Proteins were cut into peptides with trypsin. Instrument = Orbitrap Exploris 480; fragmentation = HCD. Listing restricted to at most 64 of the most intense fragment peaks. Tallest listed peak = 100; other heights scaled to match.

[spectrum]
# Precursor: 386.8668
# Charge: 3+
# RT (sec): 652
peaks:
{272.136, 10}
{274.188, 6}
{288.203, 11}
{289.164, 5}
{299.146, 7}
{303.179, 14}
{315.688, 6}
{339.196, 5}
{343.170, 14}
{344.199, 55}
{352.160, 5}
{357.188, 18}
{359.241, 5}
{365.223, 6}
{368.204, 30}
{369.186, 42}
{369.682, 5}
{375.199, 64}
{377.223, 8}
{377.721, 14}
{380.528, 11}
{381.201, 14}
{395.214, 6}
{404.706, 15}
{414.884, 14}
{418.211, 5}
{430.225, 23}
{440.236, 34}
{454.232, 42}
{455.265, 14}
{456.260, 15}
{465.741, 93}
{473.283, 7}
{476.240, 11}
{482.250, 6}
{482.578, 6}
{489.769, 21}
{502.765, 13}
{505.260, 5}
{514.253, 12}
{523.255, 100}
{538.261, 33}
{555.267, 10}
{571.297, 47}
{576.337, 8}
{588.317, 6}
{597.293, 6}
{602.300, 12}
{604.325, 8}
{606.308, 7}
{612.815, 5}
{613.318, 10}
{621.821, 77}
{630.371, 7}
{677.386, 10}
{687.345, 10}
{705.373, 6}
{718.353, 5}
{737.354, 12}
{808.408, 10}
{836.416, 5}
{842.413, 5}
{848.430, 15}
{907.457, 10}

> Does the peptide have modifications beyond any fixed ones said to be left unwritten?
No modification to report.

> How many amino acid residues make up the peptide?
Residue count: 11.

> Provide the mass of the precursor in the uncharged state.
1157.579 Da [(m/z − 1.00728) × 3].

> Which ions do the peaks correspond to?
344.199: y(6)++, 357.188: internal-EAR, 430.225: y(8)++, 465.741: y(9)++, 514.253: y(10)-H2O++, 523.255: y(10)++, 571.297: y(5)-NH3, 588.317: y(5), 842.413: y(8)-NH3

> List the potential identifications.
{"LDAGDVGEARR": 0.99}
Looks chimeric with: RGELFDHQR, 3+, precursor 386.53. Ions: 303.179: y(2), 343.170: b(3), 440.236: y(3), 456.260: b(4), 555.267: y(4), 718.353: b(6)